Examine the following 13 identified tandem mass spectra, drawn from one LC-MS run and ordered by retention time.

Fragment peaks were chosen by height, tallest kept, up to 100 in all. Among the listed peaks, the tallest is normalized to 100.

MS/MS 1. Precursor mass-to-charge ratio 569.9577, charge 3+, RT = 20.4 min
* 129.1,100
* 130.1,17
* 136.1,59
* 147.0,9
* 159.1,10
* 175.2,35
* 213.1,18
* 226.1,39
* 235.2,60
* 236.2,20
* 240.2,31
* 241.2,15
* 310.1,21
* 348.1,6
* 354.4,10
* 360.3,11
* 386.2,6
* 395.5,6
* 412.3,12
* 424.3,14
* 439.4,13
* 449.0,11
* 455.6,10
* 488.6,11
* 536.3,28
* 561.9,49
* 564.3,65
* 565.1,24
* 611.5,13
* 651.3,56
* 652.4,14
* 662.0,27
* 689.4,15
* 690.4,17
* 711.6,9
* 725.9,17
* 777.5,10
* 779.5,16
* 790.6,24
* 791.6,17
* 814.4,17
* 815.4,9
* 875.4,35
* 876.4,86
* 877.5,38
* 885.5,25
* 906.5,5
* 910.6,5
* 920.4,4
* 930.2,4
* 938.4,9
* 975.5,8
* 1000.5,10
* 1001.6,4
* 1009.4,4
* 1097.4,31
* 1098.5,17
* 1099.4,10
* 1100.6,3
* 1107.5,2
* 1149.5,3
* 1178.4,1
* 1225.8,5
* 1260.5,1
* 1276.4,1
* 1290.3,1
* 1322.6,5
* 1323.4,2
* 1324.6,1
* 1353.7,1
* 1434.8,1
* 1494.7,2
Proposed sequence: KEKPKPDAYDMMVR
Est. probability: 0.99
Error: +1.7 ppm
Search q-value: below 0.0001
Observed mass: 1706.851 Da
Explained peaks:
imm Y 136.1
y1 175.2
b2-H2O 240.2
b3 386.2
b7 2+ 412.3
y4 536.3
p-H2O 3+ 564.3
b5 611.5
y5 651.3
y11 2+ 662.0
b6-H2O 690.4
y12 2+ 725.9
y13 2+ 790.6
y6 814.4
y6 M+1 815.4
y7 885.5
y8 1000.5
y8 M+1 1001.6
y9 1097.4
y9 M+1 1098.5
y10 1225.8
y11 1322.6
b12 1434.8

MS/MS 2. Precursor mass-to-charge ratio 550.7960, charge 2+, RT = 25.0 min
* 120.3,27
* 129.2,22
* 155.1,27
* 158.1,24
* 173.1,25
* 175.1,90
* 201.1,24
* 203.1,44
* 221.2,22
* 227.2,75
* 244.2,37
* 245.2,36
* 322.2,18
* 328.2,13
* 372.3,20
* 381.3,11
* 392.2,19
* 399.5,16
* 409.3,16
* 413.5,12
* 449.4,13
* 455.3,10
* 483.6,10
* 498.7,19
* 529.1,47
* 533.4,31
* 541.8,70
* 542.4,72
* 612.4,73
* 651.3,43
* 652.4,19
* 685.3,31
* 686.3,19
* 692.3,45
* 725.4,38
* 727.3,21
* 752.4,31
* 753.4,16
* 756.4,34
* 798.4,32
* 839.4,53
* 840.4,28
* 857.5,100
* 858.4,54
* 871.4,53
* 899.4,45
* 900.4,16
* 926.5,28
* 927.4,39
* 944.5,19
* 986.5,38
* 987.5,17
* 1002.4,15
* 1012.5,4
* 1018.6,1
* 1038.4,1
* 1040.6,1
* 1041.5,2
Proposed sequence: SRTAYLFSR
Est. probability: 0.99
Error: +0.0 ppm
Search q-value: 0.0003
Observed mass: 1099.577 Da
Explained peaks:
y1-NH3 158.1
y1 175.1
b2-NH3 227.2
b2 244.2
b3-NH3 328.2
y3-NH3 392.2
y3 409.3
p-H2O 2+ 541.8
y5 685.3
b6 692.3
y6 756.4
b7 839.4
y7 857.5
y7 M+1 858.4
b8 926.5

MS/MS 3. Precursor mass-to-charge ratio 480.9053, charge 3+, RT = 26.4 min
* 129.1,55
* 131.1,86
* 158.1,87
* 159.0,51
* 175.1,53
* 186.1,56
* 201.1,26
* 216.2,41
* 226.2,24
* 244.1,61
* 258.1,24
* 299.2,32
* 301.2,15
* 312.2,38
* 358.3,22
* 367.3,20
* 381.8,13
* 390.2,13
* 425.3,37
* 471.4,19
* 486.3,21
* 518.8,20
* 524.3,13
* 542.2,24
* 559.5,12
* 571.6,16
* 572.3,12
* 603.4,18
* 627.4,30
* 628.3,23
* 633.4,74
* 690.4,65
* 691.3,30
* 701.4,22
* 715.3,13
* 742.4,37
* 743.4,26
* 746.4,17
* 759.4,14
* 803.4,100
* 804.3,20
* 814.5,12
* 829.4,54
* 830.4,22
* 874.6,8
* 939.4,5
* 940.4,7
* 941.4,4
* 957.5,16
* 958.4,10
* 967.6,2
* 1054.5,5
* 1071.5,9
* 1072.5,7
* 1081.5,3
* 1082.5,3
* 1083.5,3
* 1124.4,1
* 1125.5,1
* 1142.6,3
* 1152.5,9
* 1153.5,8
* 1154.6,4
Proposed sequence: NALANQSDCVLHR
Est. probability: 0.90
Observed mass: 1439.694 Da
Explained peaks:
a2 158.1
y1 175.1
b2 186.1
b3 299.2
y2 312.2
y10 3+ 381.8
y3 425.3
y4 524.3
y10 2+ 571.6
y5 627.4
y6 742.4
b8 814.5
y7 829.4
y7 M+1 830.4
y8-H2O 939.4
y8-NH3 940.4
y8-NH3 M+1 941.4
y8 957.5
y8 M+1 958.4
y9-NH3 1054.5
y9 1071.5
y9 M+1 1072.5
y10 1142.6

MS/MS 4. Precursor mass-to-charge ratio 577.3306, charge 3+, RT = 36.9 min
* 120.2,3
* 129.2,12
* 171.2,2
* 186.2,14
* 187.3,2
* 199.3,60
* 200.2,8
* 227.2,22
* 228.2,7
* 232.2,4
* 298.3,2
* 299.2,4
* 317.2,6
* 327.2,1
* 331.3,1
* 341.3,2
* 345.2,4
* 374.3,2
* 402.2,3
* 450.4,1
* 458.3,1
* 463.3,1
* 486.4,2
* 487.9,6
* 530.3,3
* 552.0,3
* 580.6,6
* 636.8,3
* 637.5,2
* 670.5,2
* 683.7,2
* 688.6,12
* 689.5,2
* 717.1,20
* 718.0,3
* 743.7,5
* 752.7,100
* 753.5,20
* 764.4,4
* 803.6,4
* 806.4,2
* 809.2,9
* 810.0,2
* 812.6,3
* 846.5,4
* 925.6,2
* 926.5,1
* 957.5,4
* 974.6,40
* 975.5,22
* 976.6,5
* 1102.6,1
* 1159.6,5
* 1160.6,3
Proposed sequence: LIAGCIGKPLGEQFRK
Est. probability: 0.90
Observed mass: 1728.970 Da
Explained peaks:
imm F 120.2
y1-H2O 129.2
a2 199.3
b2 227.2
b3 298.3
b5 458.3
y8 2+ 487.9
y9 2+ 552.0
y10 2+ 580.6
y11 2+ 636.8
y12 2+ 688.6
y13 2+ 717.1
y14 2+ 752.7
y6 764.4
y15 2+ 809.2
y8-NH3 957.5
y8 974.6
y8 M+1 975.5
y9 1102.6
y10 1159.6
y10 M+1 1160.6

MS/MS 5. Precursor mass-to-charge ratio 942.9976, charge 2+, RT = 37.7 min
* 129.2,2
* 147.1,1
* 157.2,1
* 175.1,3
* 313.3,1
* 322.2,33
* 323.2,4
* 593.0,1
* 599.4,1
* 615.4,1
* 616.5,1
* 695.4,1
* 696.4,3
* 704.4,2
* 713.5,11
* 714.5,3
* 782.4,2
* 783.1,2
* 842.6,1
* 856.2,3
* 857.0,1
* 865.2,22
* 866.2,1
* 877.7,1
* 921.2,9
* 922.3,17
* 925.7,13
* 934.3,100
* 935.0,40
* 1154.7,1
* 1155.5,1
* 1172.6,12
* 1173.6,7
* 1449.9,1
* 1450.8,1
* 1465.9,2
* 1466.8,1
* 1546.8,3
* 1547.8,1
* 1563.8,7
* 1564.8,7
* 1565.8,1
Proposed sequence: RRLTADMISHPLGDFR
Est. probability: 0.90
Error: +1.0 ppm
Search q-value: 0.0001
Observed mass: 1883.981 Da
Explained peaks:
a1 129.2
y1-H2O 157.2
y1 175.1
b2 313.3
y2 322.2
b6-H2O 695.4
b6-NH3 696.4
y6 704.4
b6 713.5
b6 M+1 714.5
y15 2+ 865.2
p-H2O 2+ 934.3
y10 1172.6
y10 M+1 1173.6
b14-NH3 1546.8
b14-NH3 M+1 1547.8
b14 1563.8
b14 M+1 1564.8

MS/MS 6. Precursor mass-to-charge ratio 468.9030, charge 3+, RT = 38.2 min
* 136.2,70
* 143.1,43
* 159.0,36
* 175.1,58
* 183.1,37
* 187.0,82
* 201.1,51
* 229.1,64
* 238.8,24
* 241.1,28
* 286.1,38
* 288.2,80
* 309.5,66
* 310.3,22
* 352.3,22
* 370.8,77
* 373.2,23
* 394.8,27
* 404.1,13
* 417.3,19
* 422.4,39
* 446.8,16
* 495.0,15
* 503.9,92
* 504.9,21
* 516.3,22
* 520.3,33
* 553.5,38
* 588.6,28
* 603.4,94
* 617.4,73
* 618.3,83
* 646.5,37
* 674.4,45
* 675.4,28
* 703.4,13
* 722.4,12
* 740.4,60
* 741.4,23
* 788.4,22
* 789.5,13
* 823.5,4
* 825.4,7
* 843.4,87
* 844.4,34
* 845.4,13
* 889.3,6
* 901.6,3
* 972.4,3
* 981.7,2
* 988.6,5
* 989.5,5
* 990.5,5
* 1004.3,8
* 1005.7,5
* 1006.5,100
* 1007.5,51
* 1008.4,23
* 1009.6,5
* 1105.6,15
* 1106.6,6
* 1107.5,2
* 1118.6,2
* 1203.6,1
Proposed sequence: IDAVYCHSVELR
Est. probability: 0.90
Observed mass: 1403.687 Da
Explained peaks:
imm Y 136.2
y1 175.1
a2 201.1
b2 229.1
y2 288.2
y6 2+ 370.8
y3 417.3
y7 2+ 422.4
b9 2+ or y8-H2O 2+ 495.0
y8 2+ 503.9
y4 516.3
y9 2+ 553.5
y10 2+ 588.6
y5 603.4
y11 2+ 646.5
y6-H2O 722.4
y6 740.4
y6 M+1 741.4
y7-H2O 825.4
y7 843.4
y7 M+1 844.4
b8 889.3
y8 1006.5
y8 M+1 1007.5
y9 1105.6
y9 M+1 1106.6

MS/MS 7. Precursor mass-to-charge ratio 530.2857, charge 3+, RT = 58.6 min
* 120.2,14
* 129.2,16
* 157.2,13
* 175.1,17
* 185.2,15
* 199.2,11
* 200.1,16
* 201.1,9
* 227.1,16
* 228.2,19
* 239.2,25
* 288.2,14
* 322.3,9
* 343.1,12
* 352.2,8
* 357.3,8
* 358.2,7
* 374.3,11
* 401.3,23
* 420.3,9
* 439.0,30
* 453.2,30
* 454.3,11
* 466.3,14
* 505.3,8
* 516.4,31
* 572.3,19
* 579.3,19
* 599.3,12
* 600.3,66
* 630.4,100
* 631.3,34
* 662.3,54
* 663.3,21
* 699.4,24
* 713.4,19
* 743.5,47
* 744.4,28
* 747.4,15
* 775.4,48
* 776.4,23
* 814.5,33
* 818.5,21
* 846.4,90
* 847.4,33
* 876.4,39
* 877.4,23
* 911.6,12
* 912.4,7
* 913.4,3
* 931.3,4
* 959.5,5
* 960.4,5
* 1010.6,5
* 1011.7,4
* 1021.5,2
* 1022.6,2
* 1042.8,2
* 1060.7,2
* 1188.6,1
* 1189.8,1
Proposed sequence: VRESSCLALNDLLR
Est. probability: 0.90
Observed mass: 1587.835 Da
Explained peaks:
y1-H2O 157.2
y1 175.1
a2 228.2
b2-NH3 239.2
y2 288.2
a3 357.3
y3 401.3
y4 516.4
y5 630.4
y5 M+1 631.3
b6 662.3
b6 M+1 663.3
y6 743.5
y6 M+1 744.4
b7 775.4
b7 M+1 776.4
y7 814.5
b8 846.4
b8 M+1 847.4
b9 959.5
b11 1188.6
b11 M+1 1189.8

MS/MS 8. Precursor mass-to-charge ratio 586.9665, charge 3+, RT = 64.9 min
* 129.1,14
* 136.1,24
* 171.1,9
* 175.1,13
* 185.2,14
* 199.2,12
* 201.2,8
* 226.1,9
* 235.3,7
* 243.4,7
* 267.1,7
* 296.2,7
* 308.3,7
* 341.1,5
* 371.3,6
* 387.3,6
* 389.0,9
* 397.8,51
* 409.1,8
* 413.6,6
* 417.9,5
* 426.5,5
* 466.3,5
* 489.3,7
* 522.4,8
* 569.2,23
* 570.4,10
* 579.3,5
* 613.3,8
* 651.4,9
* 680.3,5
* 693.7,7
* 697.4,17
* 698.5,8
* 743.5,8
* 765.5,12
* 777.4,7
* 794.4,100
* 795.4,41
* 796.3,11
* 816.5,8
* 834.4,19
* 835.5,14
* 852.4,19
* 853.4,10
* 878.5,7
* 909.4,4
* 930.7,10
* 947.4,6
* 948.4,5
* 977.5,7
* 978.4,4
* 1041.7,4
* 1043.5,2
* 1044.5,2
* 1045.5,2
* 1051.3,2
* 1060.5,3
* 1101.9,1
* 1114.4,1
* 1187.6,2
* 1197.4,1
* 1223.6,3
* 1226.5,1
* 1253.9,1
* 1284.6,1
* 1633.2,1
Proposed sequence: TPPLLENSLPQCYQR
Est. probability: 0.90
Observed mass: 1757.878 Da
Explained peaks:
imm Y 136.1
a2 171.1
y1 175.1
b2 199.2
b3 296.2
y6 2+ 397.8
b8-H2O 2+ 417.9
y3 466.3
b5 522.4
y4 569.2
y4 M+1 570.4
b6 651.4
y5-NH3 680.3
y5 697.4
y5 M+1 698.5
b7 765.5
y6-NH3 777.4
y6 794.4
y6 M+1 795.4
b8-H2O 834.4
b8 852.4
b8 M+1 853.4
y8-NH3 977.5
y8-NH3 M+1 978.4

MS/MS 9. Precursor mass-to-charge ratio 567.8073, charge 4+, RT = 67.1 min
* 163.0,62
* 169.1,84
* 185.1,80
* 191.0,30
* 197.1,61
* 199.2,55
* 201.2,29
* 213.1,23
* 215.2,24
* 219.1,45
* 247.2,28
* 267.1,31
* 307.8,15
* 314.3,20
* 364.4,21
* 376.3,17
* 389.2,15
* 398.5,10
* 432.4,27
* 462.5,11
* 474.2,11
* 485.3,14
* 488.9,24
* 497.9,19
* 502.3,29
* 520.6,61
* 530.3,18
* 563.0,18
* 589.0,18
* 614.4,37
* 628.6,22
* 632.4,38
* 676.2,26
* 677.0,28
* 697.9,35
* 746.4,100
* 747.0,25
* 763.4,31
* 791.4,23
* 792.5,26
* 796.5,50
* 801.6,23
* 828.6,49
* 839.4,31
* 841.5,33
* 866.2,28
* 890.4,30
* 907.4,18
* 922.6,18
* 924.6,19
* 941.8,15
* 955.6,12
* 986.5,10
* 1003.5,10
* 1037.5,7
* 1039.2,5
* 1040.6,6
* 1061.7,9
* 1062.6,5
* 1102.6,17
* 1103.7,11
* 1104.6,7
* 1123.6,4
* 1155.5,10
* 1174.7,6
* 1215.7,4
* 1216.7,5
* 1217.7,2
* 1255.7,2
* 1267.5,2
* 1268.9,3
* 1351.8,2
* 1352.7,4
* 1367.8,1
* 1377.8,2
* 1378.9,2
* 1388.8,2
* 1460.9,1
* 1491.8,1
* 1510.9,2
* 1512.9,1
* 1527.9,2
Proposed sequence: SCPVVQSSQHLFLDLPKLEK
Est. probability: 0.90
Observed mass: 2267.200 Da
Explained peaks:
a2 163.0
b2 191.0
y5 2+ or b6 2+ 307.8
y6 2+ 364.4
y3 389.2
y5 614.4
y11 2+ 677.0
y16 2+ 941.8
y8 955.6
b19 2+ 1061.7
y9 1102.6
y9 M+1 1103.7
y10 1215.7
y11 1352.7

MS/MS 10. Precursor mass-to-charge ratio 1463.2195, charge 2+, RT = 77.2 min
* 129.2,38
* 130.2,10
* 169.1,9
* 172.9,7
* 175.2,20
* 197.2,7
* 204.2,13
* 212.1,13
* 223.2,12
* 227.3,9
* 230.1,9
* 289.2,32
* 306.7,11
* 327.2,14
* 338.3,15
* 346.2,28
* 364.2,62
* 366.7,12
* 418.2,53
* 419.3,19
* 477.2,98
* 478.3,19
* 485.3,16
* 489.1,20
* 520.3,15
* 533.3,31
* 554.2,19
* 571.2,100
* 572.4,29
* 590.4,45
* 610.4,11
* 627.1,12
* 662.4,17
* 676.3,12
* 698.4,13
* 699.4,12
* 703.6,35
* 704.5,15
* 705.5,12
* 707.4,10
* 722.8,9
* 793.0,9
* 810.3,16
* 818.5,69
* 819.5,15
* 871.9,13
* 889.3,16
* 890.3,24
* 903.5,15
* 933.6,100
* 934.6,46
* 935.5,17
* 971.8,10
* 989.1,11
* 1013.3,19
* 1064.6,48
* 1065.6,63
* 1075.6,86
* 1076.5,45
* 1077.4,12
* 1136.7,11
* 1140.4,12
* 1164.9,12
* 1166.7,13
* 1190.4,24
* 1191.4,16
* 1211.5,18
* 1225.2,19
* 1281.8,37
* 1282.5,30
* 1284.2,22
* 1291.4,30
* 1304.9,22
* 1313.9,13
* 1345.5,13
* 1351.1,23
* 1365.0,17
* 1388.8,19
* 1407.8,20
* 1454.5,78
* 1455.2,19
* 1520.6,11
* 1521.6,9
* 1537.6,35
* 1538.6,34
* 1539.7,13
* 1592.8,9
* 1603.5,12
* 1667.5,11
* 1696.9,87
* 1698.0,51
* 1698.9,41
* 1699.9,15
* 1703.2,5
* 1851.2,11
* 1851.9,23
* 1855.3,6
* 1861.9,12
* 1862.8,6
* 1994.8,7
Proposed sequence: LLHLLLDDMPVKPYSDGEGGIEDENR
Est. probability: 0.99
Error: +0.6 ppm
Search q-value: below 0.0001
Observed mass: 2924.424 Da
Explained peaks:
y1 175.2
b2 227.3
y2 289.2
b3-H2O 346.2
b3 364.2
y3 418.2
y3 M+1 419.3
b4 477.2
b4 M+1 478.3
y4 533.3
b5 590.4
b6 703.6
b6 M+1 704.5
b7 818.5
b7 M+1 819.5
y8 889.3
b8 933.6
b8 M+1 934.6
b9 1064.6
y10 1075.6
y10 M+1 1076.5
y11 1190.4
y11 M+1 1191.4
y22 2+ 1225.2
y23 2+ 1281.8
b12 1388.8
p-H2O 2+ 1454.5
y14 1537.6
y14 M+1 1538.6
y17 1861.9
y17 M+1 1862.8

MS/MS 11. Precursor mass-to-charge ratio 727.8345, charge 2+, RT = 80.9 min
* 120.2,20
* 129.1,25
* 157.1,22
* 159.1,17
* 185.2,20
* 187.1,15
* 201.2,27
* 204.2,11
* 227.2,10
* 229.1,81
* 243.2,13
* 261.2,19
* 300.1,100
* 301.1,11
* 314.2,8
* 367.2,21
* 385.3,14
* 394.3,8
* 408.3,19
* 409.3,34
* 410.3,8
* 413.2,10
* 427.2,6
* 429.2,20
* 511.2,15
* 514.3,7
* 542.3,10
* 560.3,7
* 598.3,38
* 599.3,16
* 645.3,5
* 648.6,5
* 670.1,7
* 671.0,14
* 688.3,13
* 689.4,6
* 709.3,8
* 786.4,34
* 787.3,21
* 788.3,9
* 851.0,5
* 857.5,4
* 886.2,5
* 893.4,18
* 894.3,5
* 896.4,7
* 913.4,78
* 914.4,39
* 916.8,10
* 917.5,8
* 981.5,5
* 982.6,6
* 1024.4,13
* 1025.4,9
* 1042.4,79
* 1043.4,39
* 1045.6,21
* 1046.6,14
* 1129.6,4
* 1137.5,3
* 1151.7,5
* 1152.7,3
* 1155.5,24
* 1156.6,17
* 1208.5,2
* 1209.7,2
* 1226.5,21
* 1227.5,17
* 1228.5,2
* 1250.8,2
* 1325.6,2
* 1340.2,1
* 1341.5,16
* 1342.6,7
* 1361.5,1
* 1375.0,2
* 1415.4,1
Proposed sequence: LDALEWESCFNK
Est. probability: 0.90
Observed mass: 1453.654 Da
Explained peaks:
imm F 120.2
y1-H2O 129.1
imm W 159.1
a2 201.2
b2 229.1
y2-H2O 243.2
y2 261.2
b3 300.1
a4 385.3
y3 408.3
b4 413.2
y4 511.2
a5 514.3
b5 542.3
y5 598.3
y5 M+1 599.3
y6-H2O 709.3
b7 857.5
y7-NH3 896.4
y7 913.4
y7 M+1 914.4
y8-H2O 1024.4
y8 1042.4
y8 M+1 1043.4
y9-H2O 1137.5
y9 1155.5
y9 M+1 1156.6
y10-H2O 1208.5
y10-H2O M+1 1209.7
y10 1226.5
y10 M+1 1227.5
y11 1341.5
y11 M+1 1342.6

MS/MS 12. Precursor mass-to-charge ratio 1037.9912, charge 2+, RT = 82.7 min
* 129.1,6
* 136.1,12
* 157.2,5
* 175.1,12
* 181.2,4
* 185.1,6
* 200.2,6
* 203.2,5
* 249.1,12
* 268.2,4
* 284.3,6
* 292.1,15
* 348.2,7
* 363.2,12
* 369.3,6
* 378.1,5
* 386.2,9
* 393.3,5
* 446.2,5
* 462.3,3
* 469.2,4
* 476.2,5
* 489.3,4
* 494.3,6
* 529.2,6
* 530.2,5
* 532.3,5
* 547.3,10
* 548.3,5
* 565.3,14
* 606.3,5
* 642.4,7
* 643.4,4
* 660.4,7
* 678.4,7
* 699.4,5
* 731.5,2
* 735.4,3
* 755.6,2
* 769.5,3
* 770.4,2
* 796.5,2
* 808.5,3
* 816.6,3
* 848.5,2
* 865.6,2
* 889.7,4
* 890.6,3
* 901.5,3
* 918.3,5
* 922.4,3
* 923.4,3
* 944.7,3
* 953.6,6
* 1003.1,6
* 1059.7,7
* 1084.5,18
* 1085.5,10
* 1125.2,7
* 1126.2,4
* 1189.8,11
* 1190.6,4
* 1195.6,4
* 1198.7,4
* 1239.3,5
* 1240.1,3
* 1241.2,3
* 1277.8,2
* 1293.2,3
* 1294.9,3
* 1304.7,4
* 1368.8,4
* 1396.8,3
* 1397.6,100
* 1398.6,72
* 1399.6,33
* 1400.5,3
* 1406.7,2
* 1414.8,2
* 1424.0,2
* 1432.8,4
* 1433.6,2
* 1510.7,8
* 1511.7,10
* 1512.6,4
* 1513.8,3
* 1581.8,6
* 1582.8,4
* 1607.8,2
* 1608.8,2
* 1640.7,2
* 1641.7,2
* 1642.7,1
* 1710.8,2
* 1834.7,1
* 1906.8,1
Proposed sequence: TTYQALPCLPSMYGYPNR
Est. probability: 0.90
Observed mass: 2073.968 Da
Explained peaks:
imm Y 136.1
y1-H2O 157.2
y1 or a2 175.1
b2-H2O 185.1
b2 203.2
b3-H2O 348.2
y3-NH3 369.3
y3 386.2
b4-H2O 476.2
b4 494.3
y4-NH3 532.3
b5-H2O 547.3
b5 565.3
y5 606.3
b6-H2O 660.4
b6 678.4
y12 2+ 699.4
y6 769.5
y9 1084.5
y9 M+1 1085.5
y12 1397.6
y12 M+1 1398.6
y13 1510.7
y14 1581.8
y14 M+1 1582.8

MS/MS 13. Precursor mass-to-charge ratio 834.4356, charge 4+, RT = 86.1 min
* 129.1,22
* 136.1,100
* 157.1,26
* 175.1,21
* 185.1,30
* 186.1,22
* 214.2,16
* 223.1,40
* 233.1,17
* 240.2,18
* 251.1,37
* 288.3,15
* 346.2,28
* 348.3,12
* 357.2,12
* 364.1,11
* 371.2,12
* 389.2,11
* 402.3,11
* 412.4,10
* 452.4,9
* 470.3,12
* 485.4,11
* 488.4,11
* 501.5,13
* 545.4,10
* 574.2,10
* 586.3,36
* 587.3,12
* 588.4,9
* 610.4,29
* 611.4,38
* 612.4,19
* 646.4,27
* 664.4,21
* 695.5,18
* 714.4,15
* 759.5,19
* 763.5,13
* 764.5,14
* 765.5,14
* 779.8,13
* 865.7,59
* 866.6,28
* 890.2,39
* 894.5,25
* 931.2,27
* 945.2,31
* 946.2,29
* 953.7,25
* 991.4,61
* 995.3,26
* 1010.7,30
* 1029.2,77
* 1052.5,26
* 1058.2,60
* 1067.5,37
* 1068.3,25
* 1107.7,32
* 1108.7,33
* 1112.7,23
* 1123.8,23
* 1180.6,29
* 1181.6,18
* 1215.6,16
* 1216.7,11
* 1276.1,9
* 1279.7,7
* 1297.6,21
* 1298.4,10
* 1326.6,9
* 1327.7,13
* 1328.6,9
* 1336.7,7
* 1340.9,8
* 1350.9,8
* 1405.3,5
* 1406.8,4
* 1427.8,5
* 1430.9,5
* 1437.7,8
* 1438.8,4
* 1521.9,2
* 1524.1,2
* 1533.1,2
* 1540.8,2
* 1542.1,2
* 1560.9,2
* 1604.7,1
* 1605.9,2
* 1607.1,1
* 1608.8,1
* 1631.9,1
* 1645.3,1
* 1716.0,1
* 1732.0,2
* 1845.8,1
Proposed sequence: YSLYQSPHLLLLQGYSQQHDSLVYVLNR
Est. probability: 0.99
Error: -0.4 ppm
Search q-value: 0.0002
Observed mass: 3333.713 Da
Explained peaks:
imm Y 136.1
y1-H2O 157.1
y1 175.1
a2 223.1
b2-H2O 233.1
b2 251.1
b3-H2O 346.2
b3 364.1
y3 402.3
y4 501.5
b9 2+ 545.4
y5-H2O 646.4
y5 664.4
y6 763.5
y15 2+ 890.2
y23 3+ 894.5
y25 3+ 991.4
y17 2+ 1010.7
y26 3+ 1029.2
y27 3+ or y18-H2O 2+ 1058.2
y18 2+ 1067.5
y19 2+ 1123.8
y20 2+ 1180.6
y10 1215.6
y10 M+1 1216.7
y22 2+ or b11-H2O 1297.6
y11-NH3 1326.6
y23 2+ 1340.9

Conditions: The sample originates from Homo sapiens. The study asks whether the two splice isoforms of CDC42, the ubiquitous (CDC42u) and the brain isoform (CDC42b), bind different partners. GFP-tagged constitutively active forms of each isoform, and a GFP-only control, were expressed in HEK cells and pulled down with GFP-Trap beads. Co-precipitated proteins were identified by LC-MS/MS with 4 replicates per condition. Experimental condition: strain: HEK; material: cell lysate; extract: GFP-Trap immunoprecipitation, on-bead trypsin/LysC digest; time: 2 days after transfection. Digestion protease: trypsin. Instrument = Orbitrap Fusion; fragmentation = HCD. Expect fragment mass errors of up to 0.5 m/z.